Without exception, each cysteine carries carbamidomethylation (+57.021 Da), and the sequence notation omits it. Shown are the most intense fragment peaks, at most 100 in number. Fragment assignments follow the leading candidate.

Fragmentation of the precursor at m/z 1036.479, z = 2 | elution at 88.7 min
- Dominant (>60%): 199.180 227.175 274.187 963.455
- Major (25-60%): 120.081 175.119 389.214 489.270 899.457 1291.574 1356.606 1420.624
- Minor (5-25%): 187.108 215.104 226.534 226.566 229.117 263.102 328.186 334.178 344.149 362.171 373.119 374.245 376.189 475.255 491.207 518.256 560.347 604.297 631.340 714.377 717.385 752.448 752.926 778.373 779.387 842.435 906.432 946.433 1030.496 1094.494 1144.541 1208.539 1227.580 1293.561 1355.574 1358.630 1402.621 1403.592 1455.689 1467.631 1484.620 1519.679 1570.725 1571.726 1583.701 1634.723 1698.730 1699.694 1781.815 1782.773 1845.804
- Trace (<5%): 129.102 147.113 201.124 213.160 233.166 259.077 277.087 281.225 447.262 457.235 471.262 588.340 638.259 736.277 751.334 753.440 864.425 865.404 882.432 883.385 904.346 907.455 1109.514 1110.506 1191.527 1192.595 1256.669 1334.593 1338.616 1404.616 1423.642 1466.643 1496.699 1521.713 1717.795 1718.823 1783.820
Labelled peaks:
Imm-F	120.08
y1	175.12
int DV-28	187.11
a2	199.18
int VE-28	201.12
int DV	215.10
b2	227.18
int VE	229.12
int FD	263.10
y2	274.19
int EM[+15.9949]	277.09
int FDV	362.17
b3	374.25
int IFD	376.19
y3	389.21
b4-18	471.26
int IFDV	475.26
b4	489.27
y4	518.26
a5	560.35
b5	588.34
y5	631.34
y6-64	714.38
b6	717.39
y6	778.37
y7-64	842.44
b7	864.43
y8-64	899.46
y7	906.43
y8-17	946.43
y8	963.46
y9-64	1030.50
y9	1094.49
y10-64	1144.54
y10-17	1191.53
y10	1208.54
y11-64	1291.57
y11	1355.57
y12-64	1420.62
y12	1484.62
y13-64	1519.68
y13	1583.70
y14-64	1634.72
y14	1698.73
Rank 1: LIFDVEM[+15.9949]NMGQM[+15.9949]LEDVR
Reliability: very strong
PTMs: oxidation on M7 and oxidation on M12; Theoretical neutral mass: 2070.9424 Da; Share of listed intensity explained: 74%; Bond coverage: 15 of 16; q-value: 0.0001; Protein: 2-oxoacid:ferredoxin oxidoreductase, alpha subunit (Ferpe_0349, H9UAE7); Location: 302-318; Taxon: Fervidobacterium pennivorans; Measured neutral mass: 2070.943 Da; Stretches of unproven order: none

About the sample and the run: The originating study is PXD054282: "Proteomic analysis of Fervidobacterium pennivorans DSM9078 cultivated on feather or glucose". Sample species: Fervidobacterium pennivorans DSM 9078. The proteins were cleaved with trypsin. MS used: Orbitrap Exploris 480.